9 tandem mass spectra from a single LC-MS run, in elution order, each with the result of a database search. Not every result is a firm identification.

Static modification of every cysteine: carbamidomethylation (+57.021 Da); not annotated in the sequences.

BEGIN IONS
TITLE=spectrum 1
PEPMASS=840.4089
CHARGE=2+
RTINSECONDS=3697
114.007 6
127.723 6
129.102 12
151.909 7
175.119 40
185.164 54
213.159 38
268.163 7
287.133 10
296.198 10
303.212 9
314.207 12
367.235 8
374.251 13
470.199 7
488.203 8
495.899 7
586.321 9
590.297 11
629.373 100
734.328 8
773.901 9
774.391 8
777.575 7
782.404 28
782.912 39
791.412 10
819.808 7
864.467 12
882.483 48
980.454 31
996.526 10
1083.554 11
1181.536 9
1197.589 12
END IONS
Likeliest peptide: VLTANSNPSS(+79.97)PSAAKR (prob. 90%); or VLTANSNPS(+79.97)SPSAAKR (prob. 10%)
Bond coverage: 9 of 15
Protein match: MRG/MORF4L-binding protein (MRGBP, Q9NV56)
Protein's organism: Homo sapiens
Neutral mass: 1678.803 Da
Assigned peaks, taking the likeliest candidate:
175.119: y1
185.164: a2
213.159: b2
287.133: internal-TAN
296.198: b3-H2O
303.212: y2
314.207: b3
367.235: b4-H2O
374.251: y3
586.321: b6
629.373: y6
734.328: y14²⁺
882.483: y9-H3PO4
980.454: y9
996.526: y10-H3PO4
1083.554: y11-H3PO4
1181.536: y11
1197.589: y12-H3PO4

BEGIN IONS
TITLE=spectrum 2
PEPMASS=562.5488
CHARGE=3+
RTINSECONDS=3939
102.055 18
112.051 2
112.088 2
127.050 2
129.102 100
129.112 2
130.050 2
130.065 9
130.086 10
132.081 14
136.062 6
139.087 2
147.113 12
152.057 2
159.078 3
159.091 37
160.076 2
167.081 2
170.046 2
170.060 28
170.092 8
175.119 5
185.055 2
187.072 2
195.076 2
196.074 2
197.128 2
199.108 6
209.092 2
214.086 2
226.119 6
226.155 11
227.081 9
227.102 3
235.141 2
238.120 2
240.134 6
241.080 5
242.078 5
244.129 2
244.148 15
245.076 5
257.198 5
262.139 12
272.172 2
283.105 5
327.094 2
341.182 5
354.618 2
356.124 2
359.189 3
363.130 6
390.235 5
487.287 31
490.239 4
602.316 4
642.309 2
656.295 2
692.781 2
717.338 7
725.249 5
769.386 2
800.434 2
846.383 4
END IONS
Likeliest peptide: WGEAS(+79.97)NDEDDPKDK (prob. 99%)
Bond coverage: 7 of 13
Protein match: snRNA-activating protein complex subunit 4 (SNAPC4, Q5SXM2)
Protein's organism: Homo sapiens
Neutral mass: 1684.625 Da
Assigned peaks:
102.055: imm(E)
129.102: y1-H2O
130.086: y1-NH3
147.113: y1
159.091: imm(W)
235.141: y4-H2O²⁺
244.129: y2-H2O
244.148: y4²⁺
262.139: y2
341.182: internal-DPK
390.235: y3
487.287: y4
602.316: y5
717.338: y6
846.383: y7

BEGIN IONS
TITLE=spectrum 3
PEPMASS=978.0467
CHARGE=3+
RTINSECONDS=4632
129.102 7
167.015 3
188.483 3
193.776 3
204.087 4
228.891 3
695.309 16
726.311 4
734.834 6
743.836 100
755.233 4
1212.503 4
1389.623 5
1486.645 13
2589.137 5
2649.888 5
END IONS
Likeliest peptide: GSSEQAES(+79.97)DNM(+15.99)DVPPEDDSKEGAGEQK (prob. 20%); or GSS(+79.97)EQAESDNM(+15.99)DVPPEDDSKEGAGEQK (prob. 20%); or GS(+79.97)SEQAESDNM(+15.99)DVPPEDDSKEGAGEQK (prob. 20%)
Neutral mass: 2931.118 Da
Assigned peaks, taking the likeliest candidate:
129.102: y1-H2O
695.309: y13²⁺
734.834: y14-H2O²⁺
743.836: y14²⁺
1389.623: y13
1486.645: y14

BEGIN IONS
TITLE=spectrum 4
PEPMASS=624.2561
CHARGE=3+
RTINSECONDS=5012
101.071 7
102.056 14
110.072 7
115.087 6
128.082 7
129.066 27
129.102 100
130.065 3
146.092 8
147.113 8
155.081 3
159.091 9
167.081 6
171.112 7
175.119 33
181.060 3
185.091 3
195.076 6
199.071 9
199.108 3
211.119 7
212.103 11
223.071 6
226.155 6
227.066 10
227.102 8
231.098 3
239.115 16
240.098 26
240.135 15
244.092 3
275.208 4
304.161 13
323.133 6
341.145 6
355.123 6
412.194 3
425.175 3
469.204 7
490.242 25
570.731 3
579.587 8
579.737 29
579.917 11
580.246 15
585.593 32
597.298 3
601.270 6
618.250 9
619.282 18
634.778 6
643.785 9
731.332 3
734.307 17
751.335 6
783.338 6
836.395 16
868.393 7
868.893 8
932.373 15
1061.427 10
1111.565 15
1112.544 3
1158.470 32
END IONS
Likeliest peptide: QQTEKPES(+79.97)EDEWER (prob. 99%)
Bond coverage: 5 of 13
Protein match: Pre-mRNA-splicing factor ATP-dependent RNA helicase DHX16 (DHX16, O60231)
Protein's organism: Homo sapiens
Neutral mass: 1869.746 Da
Assigned peaks:
101.071: a1
102.056: imm(E)
159.091: imm(W)
175.119: y1
239.115: b2-H2O
240.098: b2-NH3
304.161: y2
341.145: b3-NH3
469.204: b4-H2O
490.242: y3
579.737: y9-H3PO4²⁺
597.298: b5-H2O
601.270: y4-H2O
618.250: precursor-H2O³⁺
619.282: y4
643.785: y10-H3PO4²⁺
734.307: y5
932.373: y7-H3PO4
1061.427: y8-H3PO4
1158.470: y9-H3PO4

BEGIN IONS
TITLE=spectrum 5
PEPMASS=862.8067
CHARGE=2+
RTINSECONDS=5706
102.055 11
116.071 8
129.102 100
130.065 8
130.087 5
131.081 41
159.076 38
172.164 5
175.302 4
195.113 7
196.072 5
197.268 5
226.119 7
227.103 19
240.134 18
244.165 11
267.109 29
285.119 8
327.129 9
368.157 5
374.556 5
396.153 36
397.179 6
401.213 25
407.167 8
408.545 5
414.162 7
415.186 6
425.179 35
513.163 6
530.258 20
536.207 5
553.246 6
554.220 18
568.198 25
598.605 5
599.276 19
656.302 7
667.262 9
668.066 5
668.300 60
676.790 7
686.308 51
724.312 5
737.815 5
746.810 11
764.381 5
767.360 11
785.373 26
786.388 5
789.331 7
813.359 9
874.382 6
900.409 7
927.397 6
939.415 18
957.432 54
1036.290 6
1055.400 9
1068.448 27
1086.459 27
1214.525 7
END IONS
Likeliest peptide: SAS(+79.97)SGAEGDVSS(+79.97)EREP (prob. 45%); or SASS(+79.97)GAEGDVSS(+79.97)EREP (prob. 40%)
Protein match: D-aminoacyl-tRNA deacylase 1 (DTD1, Q8TEA8)
Protein's organism: Homo sapiens
Neutral mass: 1723.599 Da
Assigned peaks, taking the likeliest candidate:
102.055: imm(E)
116.071: y1
131.081: a2
159.076: b2
227.103: y2-H2O
401.213: y3
530.258: y4
599.276: y5-H3PO4
686.308: y6-H3PO4
785.373: y7-H3PO4
900.409: y8-H3PO4
957.432: y9-H3PO4
1055.400: y9
1086.459: y10-H3PO4
1214.525: y12-H3PO4

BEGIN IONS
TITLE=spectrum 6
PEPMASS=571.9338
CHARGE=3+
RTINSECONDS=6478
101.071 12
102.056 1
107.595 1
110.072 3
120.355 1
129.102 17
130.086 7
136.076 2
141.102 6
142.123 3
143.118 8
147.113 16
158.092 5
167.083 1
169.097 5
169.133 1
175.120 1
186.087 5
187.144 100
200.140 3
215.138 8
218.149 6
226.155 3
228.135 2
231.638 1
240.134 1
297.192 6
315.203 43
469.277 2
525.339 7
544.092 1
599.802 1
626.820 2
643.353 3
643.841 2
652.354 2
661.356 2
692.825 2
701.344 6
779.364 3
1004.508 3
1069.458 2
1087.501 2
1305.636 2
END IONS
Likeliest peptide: TLNAET(+79.97)PKSS(+79.97)PLPAK (prob. 80%); or TLNAET(+79.97)PKS(+79.97)SPLPAK (prob. 15%)
Protein match: 7SK snRNA methylphosphate capping enzyme (MEPCE, Q7L2J0)
Protein's organism: Homo sapiens
Neutral mass: 1712.780 Da
Assigned peaks, taking the likeliest candidate:
102.056: imm(E)
129.102: y1-H2O
130.086: y1-NH3
141.102: internal-PA-CO
147.113: y1
158.092: internal-NA-CO
169.097: internal-PA
186.087: internal-NA
187.144: a2
200.140: y2-H2O
215.138: b2
218.149: y2
226.155: internal-PK
228.135: internal-LN
297.192: y3-H2O
315.203: y3
525.339: y5
701.344: y13-H3PO4²⁺
779.364: y7
1004.508: y9

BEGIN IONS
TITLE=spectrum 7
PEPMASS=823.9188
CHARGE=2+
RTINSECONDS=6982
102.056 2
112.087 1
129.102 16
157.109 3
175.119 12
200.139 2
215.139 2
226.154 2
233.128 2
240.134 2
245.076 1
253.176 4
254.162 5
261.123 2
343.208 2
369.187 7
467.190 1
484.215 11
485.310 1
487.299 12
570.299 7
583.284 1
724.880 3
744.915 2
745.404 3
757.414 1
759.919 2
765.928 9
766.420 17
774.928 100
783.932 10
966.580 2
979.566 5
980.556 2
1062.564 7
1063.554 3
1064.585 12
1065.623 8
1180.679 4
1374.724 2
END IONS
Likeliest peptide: RPDDVPLSLS(+79.97)PSKR (prob. 70%); or RPDDVPLS(+79.97)LSPSKR (prob. 20%)
Protein match: Leucine-rich repeat and WD repeat-containing protein 1 (LRWD1, Q9UFC0)
Protein's organism: Homo sapiens
Neutral mass: 1645.823 Da
Assigned peaks, taking the likeliest candidate:
112.087: imm(R-NH3)
157.109: y1-H2O
175.119: y1
254.162: b2
369.187: b3
467.190: b4-NH3
484.215: b4
487.299: y4
583.284: b5
774.928: precursor-H3PO4²⁺
966.580: y9-H3PO4
1062.564: b10-H3PO4

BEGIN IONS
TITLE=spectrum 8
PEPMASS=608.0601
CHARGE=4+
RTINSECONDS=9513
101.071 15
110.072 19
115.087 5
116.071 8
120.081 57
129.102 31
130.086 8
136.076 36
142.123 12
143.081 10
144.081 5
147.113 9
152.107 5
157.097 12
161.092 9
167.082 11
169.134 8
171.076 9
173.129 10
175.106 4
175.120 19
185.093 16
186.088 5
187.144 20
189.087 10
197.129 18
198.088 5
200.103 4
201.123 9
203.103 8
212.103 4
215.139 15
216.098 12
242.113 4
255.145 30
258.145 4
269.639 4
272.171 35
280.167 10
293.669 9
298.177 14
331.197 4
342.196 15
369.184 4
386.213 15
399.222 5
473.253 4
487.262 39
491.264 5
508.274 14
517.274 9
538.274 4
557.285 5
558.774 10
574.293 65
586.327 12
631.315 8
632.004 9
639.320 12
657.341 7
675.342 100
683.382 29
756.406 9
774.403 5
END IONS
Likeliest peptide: LTTTGQVTS(+79.97)PVKGASFVTSTNPR (prob. 55%); or LTTTGQVT(+79.97)SPVKGASFVTSTNPR (prob. 10%); or LTTTGQVTSPVKGAS(+79.97)FVTSTNPR (prob. 10%); or LTT(+79.97)TGQVTSPVKGASFVTSTNPR (prob. 5%)
Protein match: DNA ligase 3 (LIG3, P49916)
Protein's organism: Homo sapiens
Neutral mass: 2428.211 Da
Assigned peaks, taking the likeliest candidate:
101.071: imm(Q)
120.081: imm(F)
161.092: internal-TS-CO
171.076: internal-TS-H2O
173.129: internal-VT-CO
175.106: internal-TT-CO
175.120: y1
185.093: internal-TT-H2O
186.088: internal-GQ
187.144: a2
189.087: internal-TS
197.129: b2-H2O
198.088: internal-TN-H2O
201.123: internal-VT
203.103: internal-TT
212.103: internal-NP
215.139: b2
216.098: internal-TN
255.145: y2-NH3
272.171: y2
298.177: b3-H2O
369.184: y3-NH3
386.213: y3
399.222: b4-H2O
487.262: y4
574.293: y5
675.342: y6
756.406: y7-H2O
774.403: y7

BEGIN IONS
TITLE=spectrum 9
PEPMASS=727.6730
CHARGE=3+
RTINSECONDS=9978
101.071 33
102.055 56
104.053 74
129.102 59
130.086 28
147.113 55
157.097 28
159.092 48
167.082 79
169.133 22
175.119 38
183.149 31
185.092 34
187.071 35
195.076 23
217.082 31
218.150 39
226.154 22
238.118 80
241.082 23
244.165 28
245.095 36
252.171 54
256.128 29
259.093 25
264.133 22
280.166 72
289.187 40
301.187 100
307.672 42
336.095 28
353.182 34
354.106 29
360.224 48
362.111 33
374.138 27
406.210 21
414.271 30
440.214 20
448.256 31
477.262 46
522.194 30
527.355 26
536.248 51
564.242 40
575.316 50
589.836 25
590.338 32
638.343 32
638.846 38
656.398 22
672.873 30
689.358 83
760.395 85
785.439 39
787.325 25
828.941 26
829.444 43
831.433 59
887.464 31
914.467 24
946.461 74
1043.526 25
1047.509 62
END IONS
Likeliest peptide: VSS(+79.97)PLPSPSAMTDAANSQAAAK (prob. 80%); or VS(+79.97)SPLPSPSAMTDAANSQAAAK (prob. 5%)
Protein match: Transcriptional repressor p66-beta (GATAD2B, Q8WXI9)
Protein's organism: Homo sapiens
Neutral mass: 2179.997 Da
Assigned peaks, taking the likeliest candidate:
101.071: imm(Q)
104.053: imm(M)
129.102: y1-H2O
130.086: y1-NH3
147.113: y1
218.150: y2
256.128: b3-H3PO4
289.187: y3
336.095: b3-H2O
353.182: b4-H3PO4
354.106: b3
360.224: y4
440.214: internal-PSPSA
536.248: a5
564.242: b5
575.316: y6
689.358: y7
760.395: y8
831.433: y9
946.461: y10
1047.509: y11

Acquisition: Organism: Homo sapiens. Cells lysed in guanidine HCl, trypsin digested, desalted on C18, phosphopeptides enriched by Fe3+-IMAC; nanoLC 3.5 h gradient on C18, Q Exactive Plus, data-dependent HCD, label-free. Peptides were generated by digestion with trypsin. The fragmentation method was HCD, and the measurements were made on Q Exactive Plus.